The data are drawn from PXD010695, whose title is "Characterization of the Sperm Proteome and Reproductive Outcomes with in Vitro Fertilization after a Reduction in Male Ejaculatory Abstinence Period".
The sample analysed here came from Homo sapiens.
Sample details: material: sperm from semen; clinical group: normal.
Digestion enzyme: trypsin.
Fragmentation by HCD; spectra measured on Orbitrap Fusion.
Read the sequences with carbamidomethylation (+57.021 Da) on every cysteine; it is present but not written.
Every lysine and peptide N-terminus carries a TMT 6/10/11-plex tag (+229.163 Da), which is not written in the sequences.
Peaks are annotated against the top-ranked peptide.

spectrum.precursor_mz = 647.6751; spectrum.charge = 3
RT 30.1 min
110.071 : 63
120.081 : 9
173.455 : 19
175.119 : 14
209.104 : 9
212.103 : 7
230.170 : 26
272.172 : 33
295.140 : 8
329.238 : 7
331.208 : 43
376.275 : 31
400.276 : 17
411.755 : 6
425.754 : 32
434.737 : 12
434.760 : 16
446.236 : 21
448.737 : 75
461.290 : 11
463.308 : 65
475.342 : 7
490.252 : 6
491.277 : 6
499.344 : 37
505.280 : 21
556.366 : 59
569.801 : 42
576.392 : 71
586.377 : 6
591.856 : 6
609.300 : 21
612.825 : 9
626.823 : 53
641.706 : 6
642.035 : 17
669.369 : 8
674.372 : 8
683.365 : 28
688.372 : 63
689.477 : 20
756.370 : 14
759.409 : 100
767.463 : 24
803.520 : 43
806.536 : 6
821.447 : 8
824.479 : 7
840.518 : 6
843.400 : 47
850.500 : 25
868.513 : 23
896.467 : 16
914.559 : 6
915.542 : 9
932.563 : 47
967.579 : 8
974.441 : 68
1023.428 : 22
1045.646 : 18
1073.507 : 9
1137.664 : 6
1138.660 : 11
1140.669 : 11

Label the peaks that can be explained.
- y(1) +R, 175.119
- y(3) +GV, 331.208
- y(4) +N(+0.98), 446.236
- y(5) +Y, 609.300
- y(6) +F, 756.370
- y(7) +S, 843.400
- y(8) +M, 974.441
- y(9) +V, 1073.507
- b(1) +V, 329.238
- b(2) +A, 400.276
- b(3) +V, 499.344
- b(4) +G, 556.366
- b(6) +PN, 767.463
- b(7) +T, 868.513
- b(8) +V, 967.579
- b(7)-H2O, 850.500
- a(7), 840.518
- immonium F, 120.081
- whole tag, 230.170

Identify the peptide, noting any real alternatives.
VAVGPNTVMSFYN(+0.98)GVR (high, 99%)